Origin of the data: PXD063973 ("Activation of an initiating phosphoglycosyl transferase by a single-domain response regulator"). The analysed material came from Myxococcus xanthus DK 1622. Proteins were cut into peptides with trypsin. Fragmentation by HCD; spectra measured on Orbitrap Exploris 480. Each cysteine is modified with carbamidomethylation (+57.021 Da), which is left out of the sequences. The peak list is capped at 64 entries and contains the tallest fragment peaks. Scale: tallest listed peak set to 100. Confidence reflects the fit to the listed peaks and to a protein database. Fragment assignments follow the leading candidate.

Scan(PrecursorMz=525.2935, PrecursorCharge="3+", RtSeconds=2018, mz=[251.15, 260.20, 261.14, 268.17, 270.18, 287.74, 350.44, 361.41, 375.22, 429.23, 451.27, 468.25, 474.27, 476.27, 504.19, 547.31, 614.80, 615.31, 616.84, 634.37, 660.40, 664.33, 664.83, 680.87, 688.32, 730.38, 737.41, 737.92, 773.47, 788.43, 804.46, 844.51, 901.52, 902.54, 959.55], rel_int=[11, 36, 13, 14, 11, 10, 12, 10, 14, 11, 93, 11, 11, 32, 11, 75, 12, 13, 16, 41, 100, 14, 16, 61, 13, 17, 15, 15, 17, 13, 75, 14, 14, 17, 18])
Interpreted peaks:
y2	260.20
y3	375.22
y4	476.27
y5	547.31
y6	660.40
y7	773.47
y8	844.51
y9	959.55
y12++	616.84
b4	429.23
Putative peptide: LIDSSVDAIIATDLK
ID confidence: 99%
Modified residues: none
Calculated mass: 1572.8611 Da
Error: -1.5 ppm
Species: Myxococcus xanthus